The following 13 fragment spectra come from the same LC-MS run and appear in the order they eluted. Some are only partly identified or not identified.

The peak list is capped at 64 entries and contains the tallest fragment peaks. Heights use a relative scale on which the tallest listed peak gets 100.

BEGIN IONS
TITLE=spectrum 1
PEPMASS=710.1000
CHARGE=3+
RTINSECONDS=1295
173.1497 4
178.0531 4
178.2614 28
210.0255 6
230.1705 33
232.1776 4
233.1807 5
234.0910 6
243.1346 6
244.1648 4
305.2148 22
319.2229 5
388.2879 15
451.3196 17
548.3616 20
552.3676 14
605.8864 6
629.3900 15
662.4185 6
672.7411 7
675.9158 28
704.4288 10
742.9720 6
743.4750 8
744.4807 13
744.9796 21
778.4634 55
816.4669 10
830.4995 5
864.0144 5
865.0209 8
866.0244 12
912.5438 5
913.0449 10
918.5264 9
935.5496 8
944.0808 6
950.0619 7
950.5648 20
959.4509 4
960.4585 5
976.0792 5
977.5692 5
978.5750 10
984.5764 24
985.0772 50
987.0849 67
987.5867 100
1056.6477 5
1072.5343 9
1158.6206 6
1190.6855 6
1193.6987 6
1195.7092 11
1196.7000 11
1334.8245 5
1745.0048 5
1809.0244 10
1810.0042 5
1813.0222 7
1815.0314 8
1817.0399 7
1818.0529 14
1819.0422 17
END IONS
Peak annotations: 243.1346 = b(2), 305.2148 = tag ion, 451.3196 = y(1), 552.3676 = y(2), 605.8864 = y(5)++, 629.3900 = y(9)+++, 675.9158 = b(7)++, 704.4288 = precursor-NH3+++, 778.4634 = y(4), 918.5264 = b(6)
ID: LEAGDK[TMTpro]K[TMTpro]PETK[TMTpro], probability 99%
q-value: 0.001; Protein: NADH dehydrogenase [ubiquinone] iron-sulfur protein 3, mitochondrial (Ndufs3, Q9DCT2); Residues: 253-263; Observed mass: 2127.278 Da

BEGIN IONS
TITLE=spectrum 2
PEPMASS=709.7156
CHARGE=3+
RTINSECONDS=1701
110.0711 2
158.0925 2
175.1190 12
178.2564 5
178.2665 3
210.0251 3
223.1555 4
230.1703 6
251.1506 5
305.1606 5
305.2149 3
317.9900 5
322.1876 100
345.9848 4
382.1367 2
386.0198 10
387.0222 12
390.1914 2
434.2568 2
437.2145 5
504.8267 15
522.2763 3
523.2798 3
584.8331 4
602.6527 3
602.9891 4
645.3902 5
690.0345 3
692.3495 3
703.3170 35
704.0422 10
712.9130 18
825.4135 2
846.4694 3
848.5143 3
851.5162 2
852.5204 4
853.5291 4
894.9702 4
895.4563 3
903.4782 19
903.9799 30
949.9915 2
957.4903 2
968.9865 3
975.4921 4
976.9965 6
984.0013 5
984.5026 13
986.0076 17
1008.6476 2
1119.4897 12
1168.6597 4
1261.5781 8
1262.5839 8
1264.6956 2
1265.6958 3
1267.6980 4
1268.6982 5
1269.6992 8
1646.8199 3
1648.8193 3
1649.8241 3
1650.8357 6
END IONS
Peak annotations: 110.0711 = immonium H, 158.0925 = y(1)-NH3, 175.1190 = y(1), 305.1606 = y(2)-NH3, 305.2149 = tag ion, 322.1876 = y(2), 382.1367 = DHE internal, 437.2145 = y(3), 504.8267 = b(3)++, 703.3170 = y(5), 704.0422 = precursor-NH3+++, 712.9130 = b(7)++, 894.9702 = b(10)-NH3++, 903.4782 = b(10)++, 903.9799 = b(10)++ M+1, 1008.6476 = b(3), 1119.4897 = y(9), 1648.8193 = y(11)-H2O, 1649.8241 = y(11)-H2O M+1, 1650.8357 = y(11)-H2O M+2
ID: [TMTpro]-RK[TMTpro]N[Deamidated]GLMDHEDFR, probability 70%; or another sequence or form, probability 30%
Observed mass: 2126.125 Da

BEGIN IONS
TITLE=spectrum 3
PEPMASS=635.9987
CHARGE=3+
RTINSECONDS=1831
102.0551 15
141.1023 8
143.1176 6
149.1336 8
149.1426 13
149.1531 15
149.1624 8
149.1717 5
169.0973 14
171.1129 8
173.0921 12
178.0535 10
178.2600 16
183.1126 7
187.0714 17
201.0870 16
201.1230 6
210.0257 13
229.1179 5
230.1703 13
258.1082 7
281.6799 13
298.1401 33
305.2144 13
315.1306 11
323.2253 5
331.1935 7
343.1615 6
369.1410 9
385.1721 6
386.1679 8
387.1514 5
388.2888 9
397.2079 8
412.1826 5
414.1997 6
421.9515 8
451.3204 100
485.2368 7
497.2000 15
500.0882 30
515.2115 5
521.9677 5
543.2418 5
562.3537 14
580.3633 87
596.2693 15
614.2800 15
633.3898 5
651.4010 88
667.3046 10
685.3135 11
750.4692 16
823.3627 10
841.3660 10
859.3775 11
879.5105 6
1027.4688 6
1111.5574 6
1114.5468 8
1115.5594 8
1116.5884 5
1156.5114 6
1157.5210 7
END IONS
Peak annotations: 102.0551 = a(1), 141.1023 = PA-CO internal, 143.1176 = VA-CO internal, 169.0973 = PA internal, 171.1129 = VA internal, 173.0921 = a(2), 187.0714 = GE internal, 201.0870 = b(2), 201.1230 = EV-CO internal, 229.1179 = EV internal, 258.1082 = b(3), 281.6799 = y(2)-H2O++, 298.1401 = PAE internal, 305.2144 = tag ion, 315.1306 = GEQ internal, 343.1615 = ASSP internal, 369.1410 = b(4)-H2O, 385.1721 = SPAE internal, 386.1679 = AGEQ internal, 387.1514 = b(4), 397.2079 = PAEV internal, 414.1997 = GEQV internal, 451.3204 = y(1), 497.2000 = b(5)-H2O, 515.2115 = b(5), 562.3537 = y(2)-H2O, 580.3633 = y(2), 596.2693 = b(6)-H2O, 614.2800 = b(6), 633.3898 = y(3)-H2O, 651.4010 = y(3), 667.3046 = b(7)-H2O, 685.3135 = b(7), 750.4692 = y(4), 841.3660 = b(9)-H2O, 859.3775 = b(9), 879.5105 = y(5), 1027.4688 = b(11), 1156.5114 = b(12), 1157.5210 = b(12) M+1
ID: EAGEQVASSPAEVAEK[TMTpro], probability 99%
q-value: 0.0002; Protein: 3-hydroxyisobutyrate dehydrogenase, mitochondrial (Hibadh, Q99L13); Residues: 79-94; Observed mass: 1904.974 Da

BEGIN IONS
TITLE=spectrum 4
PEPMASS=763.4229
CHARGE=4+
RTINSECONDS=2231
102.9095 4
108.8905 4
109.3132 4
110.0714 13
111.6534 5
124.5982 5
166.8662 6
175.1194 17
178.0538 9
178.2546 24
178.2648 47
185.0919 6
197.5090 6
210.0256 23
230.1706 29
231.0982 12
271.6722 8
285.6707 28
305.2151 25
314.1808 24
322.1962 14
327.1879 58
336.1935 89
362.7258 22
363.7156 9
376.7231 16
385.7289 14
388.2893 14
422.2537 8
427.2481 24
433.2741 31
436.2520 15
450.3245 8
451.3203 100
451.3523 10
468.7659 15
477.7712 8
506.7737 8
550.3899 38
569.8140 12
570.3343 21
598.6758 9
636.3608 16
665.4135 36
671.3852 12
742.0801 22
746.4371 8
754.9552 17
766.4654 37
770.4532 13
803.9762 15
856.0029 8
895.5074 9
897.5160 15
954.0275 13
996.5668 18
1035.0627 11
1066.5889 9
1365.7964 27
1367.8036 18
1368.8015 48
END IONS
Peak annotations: 110.0714 = immonium H, 231.0982 = TE internal, 285.6707 = b(2)++, 305.2151 = tag ion, 327.1879 = b(3)-H2O++, 336.1935 = b(3)++, 376.7231 = b(4)-H2O++, 385.7289 = b(4)++, 427.2481 = b(5)-H2O++, 433.2741 = b(1), 436.2520 = b(5)++, 451.3203 = y(1), 477.7712 = b(6)-H2O++, 550.3899 = y(2), 570.3343 = b(2), 636.3608 = b(12)+++, 665.4135 = y(3), 671.3852 = b(3), 766.4654 = y(4), 770.4532 = b(4), 803.9762 = b(9)++, 895.5074 = y(5), 954.0275 = b(12)++, 996.5668 = y(6)
ID: [TMTpro]-QHTVTTTTK[TMTpro]GENFTETDVK[TMTpro] picked at isotope +1, probability 99%
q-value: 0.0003; Protein: Major prion protein (Prnp, P04925); Residues: 185-203; Observed mass: 3049.662 Da (M+1 peak)

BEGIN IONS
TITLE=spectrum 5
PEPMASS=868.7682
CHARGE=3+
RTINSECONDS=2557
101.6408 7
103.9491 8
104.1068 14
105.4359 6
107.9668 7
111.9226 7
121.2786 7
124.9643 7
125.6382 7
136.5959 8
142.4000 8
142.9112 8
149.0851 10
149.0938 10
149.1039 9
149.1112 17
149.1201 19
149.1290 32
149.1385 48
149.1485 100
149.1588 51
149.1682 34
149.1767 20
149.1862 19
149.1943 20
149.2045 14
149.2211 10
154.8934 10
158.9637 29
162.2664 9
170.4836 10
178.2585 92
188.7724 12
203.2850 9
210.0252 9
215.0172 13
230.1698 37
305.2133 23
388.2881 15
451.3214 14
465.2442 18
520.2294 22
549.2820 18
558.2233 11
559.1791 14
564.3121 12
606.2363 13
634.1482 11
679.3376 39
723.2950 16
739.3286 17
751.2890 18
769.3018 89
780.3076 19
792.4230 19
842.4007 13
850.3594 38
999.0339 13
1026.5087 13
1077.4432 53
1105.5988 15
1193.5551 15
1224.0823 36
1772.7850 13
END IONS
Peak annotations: 305.2133 = tag ion, 465.2442 = b(1), 520.2294 = y(4), 564.3121 = b(2), 679.3376 = b(3), 780.3076 = y(6), 792.4230 = b(4), 842.4007 = y(12)++, 1077.4432 = y(9)
ID: [TMTpro]-C[Carbamidomethyl]VDLQSSK[TMTpro]PAEMEAC[Carbamidomethyl]NR picked at isotope +1, probability 90%
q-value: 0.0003; Protein: Papilin (Papln, Q9EPX2); Residues: 520-536; Observed mass: 2603.283 Da (M+1 peak)

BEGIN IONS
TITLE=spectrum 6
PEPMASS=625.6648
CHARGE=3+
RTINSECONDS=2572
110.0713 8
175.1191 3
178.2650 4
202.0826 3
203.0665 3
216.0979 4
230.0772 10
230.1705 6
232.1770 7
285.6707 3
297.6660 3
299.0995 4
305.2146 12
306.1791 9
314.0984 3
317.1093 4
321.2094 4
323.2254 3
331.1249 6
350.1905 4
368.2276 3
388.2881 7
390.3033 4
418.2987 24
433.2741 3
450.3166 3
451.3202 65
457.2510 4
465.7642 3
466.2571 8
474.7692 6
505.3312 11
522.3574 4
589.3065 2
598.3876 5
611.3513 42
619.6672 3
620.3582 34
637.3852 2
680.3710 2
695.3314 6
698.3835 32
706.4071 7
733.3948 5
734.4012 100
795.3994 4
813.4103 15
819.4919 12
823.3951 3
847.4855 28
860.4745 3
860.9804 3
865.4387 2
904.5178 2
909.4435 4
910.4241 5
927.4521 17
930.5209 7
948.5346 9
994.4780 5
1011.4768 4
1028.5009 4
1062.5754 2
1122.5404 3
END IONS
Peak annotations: 202.0826 = DN-CO internal, 203.0665 = SD internal, 216.0979 = TN internal, 230.0772 = DN internal, 297.6660 = y(2)-NH3++, 299.0995 = SDN-H2O internal, 305.2146 = tag ion, 306.1791 = y(2)++, 317.1093 = SDN internal, 331.1249 = TND internal, 390.3033 = a(1), 418.2987 = b(1), 451.3202 = y(1), 505.3312 = b(2), 611.3513 = y(2), 619.6672 = precursor-H2O+++, 620.3582 = b(3), 680.3710 = y(3)-H2O, 698.3835 = y(3), 706.4071 = a(4), 734.4012 = b(4), 795.3994 = y(4)-H2O, 813.4103 = y(4), 819.4919 = a(5), 847.4855 = b(5), 909.4435 = y(5)-H2O, 910.4241 = y(5)-NH3, 927.4521 = y(5), 930.5209 = b(6)-H2O, 948.5346 = b(6), 1011.4768 = y(6)-NH3, 1028.5009 = y(6), 1062.5754 = b(7)
ID: [TMTpro]-LSDNLTNDSC[Carbamidomethyl]K[TMTpro], probability 99%
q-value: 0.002; Protein: Titin (Ttn, A2ASS6); Residues: 18413-18423; Observed mass: 1873.973 Da

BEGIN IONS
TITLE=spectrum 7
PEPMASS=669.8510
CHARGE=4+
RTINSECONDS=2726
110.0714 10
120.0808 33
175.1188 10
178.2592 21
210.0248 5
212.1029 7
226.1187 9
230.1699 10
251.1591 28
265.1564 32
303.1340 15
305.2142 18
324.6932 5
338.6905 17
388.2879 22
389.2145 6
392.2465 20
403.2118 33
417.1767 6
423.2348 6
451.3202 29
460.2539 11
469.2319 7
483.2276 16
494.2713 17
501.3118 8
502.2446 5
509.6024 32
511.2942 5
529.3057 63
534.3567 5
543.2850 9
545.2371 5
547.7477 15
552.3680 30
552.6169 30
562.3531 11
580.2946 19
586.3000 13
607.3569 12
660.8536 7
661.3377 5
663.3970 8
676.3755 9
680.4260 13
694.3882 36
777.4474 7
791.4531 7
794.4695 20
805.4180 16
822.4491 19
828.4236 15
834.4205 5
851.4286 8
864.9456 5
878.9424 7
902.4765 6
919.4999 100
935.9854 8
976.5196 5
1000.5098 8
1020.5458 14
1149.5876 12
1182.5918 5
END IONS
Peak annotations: 110.0714 = immonium H, 120.0808 = immonium F, 175.1188 = y(1), 226.1187 = PQ internal, 265.1564 = b(2)++, 305.2142 = tag ion, 338.6905 = b(3)++, 392.2465 = b(1), 403.2118 = b(4)++, 423.2348 = y(3), 460.2539 = y(8)++, 483.2276 = b(5)++, 494.2713 = y(4), 501.3118 = a(2), 509.6024 = b(7)+++, 511.2942 = b(2)-H2O, 529.3057 = b(2), 534.3567 = EK[TMTpro]-CO internal, 547.7477 = b(6)++, 552.6169 = b(8)+++, 562.3531 = EK[TMTpro] internal, 586.3000 = b(9)+++, 607.3569 = y(5), 661.3377 = b(11)+++, 663.3970 = K[TMTpro]ET internal, 676.3755 = b(3), 694.3882 = y(6), 791.4531 = y(11)++, 805.4180 = b(4), 822.4491 = y(7), 828.4236 = b(8)++, 834.4205 = b(16)+++, 851.4286 = EC[Carbamidomethyl]EK[TMTpro] internal, 878.9424 = b(9)++, 902.4765 = y(8)-NH3, 919.4999 = y(8), 935.9854 = y(13)++, 1000.5098 = y(14)++, 1020.5458 = y(9), 1149.5876 = y(10)
ID: [TMTpro]-SHFEC[Carbamidomethyl]EK[TMTpro]ETPQSLAFTR picked at isotope +1, probability 99%
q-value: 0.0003; Protein: Tight junction protein 2 (Tjp2, Q9Z0U1); Residues: 591-607; Observed mass: 2675.375 Da (M+1 peak)

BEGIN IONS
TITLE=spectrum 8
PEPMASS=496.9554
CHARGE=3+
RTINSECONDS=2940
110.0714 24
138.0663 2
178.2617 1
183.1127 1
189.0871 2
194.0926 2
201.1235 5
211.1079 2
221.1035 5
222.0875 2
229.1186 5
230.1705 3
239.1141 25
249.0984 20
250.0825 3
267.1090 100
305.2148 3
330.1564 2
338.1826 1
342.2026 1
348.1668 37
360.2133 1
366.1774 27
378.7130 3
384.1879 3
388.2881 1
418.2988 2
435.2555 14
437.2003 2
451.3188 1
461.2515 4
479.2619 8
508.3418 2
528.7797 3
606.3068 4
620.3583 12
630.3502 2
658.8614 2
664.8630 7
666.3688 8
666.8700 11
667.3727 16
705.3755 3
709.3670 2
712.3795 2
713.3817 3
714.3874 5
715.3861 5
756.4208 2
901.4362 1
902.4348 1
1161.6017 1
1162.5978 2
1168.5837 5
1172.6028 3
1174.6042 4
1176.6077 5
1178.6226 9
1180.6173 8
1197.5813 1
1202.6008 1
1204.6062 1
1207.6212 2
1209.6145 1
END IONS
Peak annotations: 305.2148 = tag ion, 378.7130 = y(4)++, 418.2988 = b(1), 435.2555 = y(5)++, 451.3188 = y(1), 508.3418 = y(2), 620.3583 = b(3), 756.4208 = y(4)
ID: [TMTpro]-LSDIPEGK[TMTpro] with a sodium ion in place of a proton (+21.982 Da); the site is not settled, probability 40%; or another sequence or form, probability 60%
Observed mass: 1487.844 Da

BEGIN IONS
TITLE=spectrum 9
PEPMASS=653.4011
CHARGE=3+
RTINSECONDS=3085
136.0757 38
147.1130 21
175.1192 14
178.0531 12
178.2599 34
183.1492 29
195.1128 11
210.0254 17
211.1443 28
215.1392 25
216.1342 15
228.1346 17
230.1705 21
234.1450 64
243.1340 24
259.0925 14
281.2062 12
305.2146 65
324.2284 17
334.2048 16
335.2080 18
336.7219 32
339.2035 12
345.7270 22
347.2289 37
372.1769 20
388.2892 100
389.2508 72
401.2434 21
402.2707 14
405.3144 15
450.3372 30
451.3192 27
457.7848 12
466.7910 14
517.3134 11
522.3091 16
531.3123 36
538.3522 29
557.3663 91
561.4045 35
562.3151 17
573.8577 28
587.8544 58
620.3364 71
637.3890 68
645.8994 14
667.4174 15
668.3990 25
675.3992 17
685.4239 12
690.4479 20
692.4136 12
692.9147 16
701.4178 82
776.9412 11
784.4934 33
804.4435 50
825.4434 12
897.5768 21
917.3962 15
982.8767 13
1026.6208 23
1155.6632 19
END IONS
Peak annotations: none made
ID: unidentified
Observed mass: 1957.181 Da

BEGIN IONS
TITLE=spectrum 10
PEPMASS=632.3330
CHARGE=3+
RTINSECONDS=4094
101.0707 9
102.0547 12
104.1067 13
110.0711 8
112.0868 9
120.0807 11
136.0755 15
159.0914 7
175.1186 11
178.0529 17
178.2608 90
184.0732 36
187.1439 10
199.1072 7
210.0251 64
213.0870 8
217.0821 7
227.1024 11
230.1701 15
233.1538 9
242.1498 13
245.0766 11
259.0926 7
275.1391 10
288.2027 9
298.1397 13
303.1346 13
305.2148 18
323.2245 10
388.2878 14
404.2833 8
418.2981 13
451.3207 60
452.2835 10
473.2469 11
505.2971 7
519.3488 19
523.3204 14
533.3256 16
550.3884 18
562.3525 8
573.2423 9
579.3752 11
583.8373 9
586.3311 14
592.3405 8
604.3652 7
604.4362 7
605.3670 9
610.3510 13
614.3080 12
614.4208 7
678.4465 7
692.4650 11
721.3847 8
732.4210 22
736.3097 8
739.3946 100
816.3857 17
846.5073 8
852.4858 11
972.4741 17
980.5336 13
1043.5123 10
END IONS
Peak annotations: 102.0547 = immonium E, 112.0868 = immonium R-NH3, 120.0807 = immonium F, 175.1186 = y(1), 242.1498 = IAG internal, 305.2148 = tag ion, 452.2835 = b(1), 473.2469 = y(5), 523.3204 = b(2), 586.3311 = y(6), 592.3405 = b(3)-H2O, 610.3510 = b(3), 721.3847 = b(4)-H2O, 739.3946 = b(4), 816.3857 = y(8), 852.4858 = b(5), 972.4741 = y(10), 980.5336 = b(7), 1043.5123 = y(11)
ID: [TMTpro]-FASEIAGVDDLGT[Dehydrated]TGR, probability 45%; or [TMTpro]-FASEIAGVDDLGTT[Dehydrated]GR, probability 45%; or another sequence or form, probability 10%
Localization is not certain.
Protein: NADH-ubiquinone oxidoreductase 75 kDa subunit, mitochondrial (Ndufs1, Q91VD9); Residues: 185-200; Observed mass: 1893.977 Da

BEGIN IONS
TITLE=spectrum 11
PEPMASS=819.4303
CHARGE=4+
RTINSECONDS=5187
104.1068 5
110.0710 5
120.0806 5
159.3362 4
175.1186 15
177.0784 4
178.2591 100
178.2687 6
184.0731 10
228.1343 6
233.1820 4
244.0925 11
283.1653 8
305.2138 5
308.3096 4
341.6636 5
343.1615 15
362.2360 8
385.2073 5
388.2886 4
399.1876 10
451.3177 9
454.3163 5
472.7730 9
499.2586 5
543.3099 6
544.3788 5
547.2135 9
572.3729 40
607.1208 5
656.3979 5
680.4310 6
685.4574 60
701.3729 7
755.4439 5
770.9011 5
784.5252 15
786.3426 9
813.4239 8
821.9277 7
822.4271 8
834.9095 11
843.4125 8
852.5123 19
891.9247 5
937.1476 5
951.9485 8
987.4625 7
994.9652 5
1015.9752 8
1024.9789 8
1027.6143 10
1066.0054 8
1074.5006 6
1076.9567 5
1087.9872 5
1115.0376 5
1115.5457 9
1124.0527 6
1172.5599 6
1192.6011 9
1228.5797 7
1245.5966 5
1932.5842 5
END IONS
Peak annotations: 110.0710 = immonium H, 120.0806 = immonium F, 175.1186 = y(1), 305.2138 = tag ion, 343.1615 = VQD internal, 362.2360 = b(1), 544.3788 = a(3), 572.3729 = b(3), 685.4574 = b(4), 784.5252 = b(5), 843.4125 = y(13)++, 891.9247 = y(14)-H2O++, 1015.9752 = y(16)-H2O++, 1024.9789 = y(16)++, 1027.6143 = b(7), 1066.0054 = y(17)-NH3++, 1115.0376 = y(18)-H2O++, 1115.5457 = y(18)-NH3++, 1124.0527 = y(18)++, 1172.5599 = y(19)-H2O++, 1245.5966 = y(20)++
ID: [TMTpro]-GPLLVQDVVFTDEMAHFDRERIPER picked at isotope +1, probability 90%
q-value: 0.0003; Observed mass: 3273.692 Da (M+1 peak)

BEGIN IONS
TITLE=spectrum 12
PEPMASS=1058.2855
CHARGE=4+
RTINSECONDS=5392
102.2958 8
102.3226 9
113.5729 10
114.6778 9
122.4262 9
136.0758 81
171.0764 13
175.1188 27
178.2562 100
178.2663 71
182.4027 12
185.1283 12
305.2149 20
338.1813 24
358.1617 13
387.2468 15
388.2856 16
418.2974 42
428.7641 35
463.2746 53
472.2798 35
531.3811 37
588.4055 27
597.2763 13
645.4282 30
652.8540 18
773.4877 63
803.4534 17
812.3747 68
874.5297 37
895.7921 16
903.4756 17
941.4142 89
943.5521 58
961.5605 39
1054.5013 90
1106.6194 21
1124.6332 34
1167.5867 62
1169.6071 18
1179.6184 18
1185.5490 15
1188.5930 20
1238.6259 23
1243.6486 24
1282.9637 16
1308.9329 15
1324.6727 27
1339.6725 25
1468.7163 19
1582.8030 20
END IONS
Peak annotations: 136.0758 = immonium Y, 175.1188 = y(1), 185.1283 = AI internal, 305.2149 = tag ion, 338.1813 = y(2), 358.1617 = DEL internal, 418.2974 = b(1), 531.3811 = b(2), 588.4055 = b(3), 597.2763 = y(4), 645.4282 = b(4), 773.4877 = b(5), 812.3747 = y(6), 874.5297 = b(6), 903.4756 = PK[TMTpro]EDE internal, 941.4142 = y(7), 943.5521 = b(7)-H2O, 961.5605 = b(7), 1054.5013 = y(8), 1106.6194 = b(8)-H2O, 1124.6332 = b(8), 1167.5867 = y(9), 1169.6071 = b(17)-H2O++, 1238.6259 = y(10), 1339.6725 = y(11), 1468.7163 = y(12), 1582.8030 = b(13)
ID: [TMTpro]-LLGGQTSYQSAGDPK[TMTpro]EDELYETAIIETNC[Carbamidomethyl]VYR picked at isotope +1, probability 95%
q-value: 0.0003; Protein: Supervillin (Svil, Q8K4L3); Residues: 1492-1523; Observed mass: 4229.113 Da (M+1 peak)

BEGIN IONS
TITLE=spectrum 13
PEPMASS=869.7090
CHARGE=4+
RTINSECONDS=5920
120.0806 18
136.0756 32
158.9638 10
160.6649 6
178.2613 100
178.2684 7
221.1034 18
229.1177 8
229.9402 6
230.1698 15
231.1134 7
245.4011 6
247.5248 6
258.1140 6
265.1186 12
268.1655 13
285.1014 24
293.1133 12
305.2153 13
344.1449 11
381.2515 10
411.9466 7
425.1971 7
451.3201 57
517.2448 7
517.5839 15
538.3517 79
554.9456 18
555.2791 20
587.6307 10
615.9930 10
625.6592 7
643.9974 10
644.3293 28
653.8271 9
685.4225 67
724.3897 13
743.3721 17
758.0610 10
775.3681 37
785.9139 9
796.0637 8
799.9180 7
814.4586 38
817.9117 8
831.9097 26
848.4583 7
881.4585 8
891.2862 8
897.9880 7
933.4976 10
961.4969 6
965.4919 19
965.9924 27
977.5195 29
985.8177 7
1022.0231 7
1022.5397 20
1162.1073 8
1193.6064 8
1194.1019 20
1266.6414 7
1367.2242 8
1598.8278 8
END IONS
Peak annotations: 120.0806 = immonium F, 136.0756 = immonium Y, 221.1034 = b(2)-CH4SO, 229.1177 = DL internal, 265.1186 = YE-CO internal, 268.1655 = PLG internal, 285.1014 = b(2), 293.1133 = YE internal, 305.2153 = tag ion, 344.1449 = LDD internal, 381.2515 = LPLG internal, 451.3201 = y(1), 517.2448 = b(14)+++, 538.3517 = y(2), 554.9456 = b(15)+++, 555.2791 = b(15)+++ M+1, 643.9974 = b(18)+++, 653.8271 = b(12)++, 685.4225 = y(3), 775.3681 = b(14)++, 796.0637 = b(22)+++, 814.4586 = y(4), 831.9097 = b(15)++, 965.4919 = b(18)++, 965.9924 = b(18)++ M+1, 977.5195 = y(5), 1022.0231 = b(19)++, 1193.6064 = b(22)++, 1194.1019 = b(22)++ M+1, 1598.8278 = b(15)-CH4SO
ID: M[Oxidation]HAAYIRPGGVHQDLPLGLLDDIYEFSK[TMTpro], probability 70%; or MH[Oxidation]AAYIRPGGVHQDLPLGLLDDIYEFSK[TMTpro], probability 15%; or another sequence or form, probability 15%
Localization is not certain.
Protein: NADH dehydrogenase [ubiquinone] iron-sulfur protein 2, mitochondrial (Ndufs2, Q91WD5); Residues: 222-249; Observed mass: 3474.807 Da

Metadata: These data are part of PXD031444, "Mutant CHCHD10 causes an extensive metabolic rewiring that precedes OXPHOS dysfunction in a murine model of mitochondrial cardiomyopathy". Sample species: Mus musculus. Experimental condition: material: heart. The proteins were cleaved with trypsin. Tandem mass spectra were obtained on Orbitrap Fusion Lumos by means of HCD fragmentation.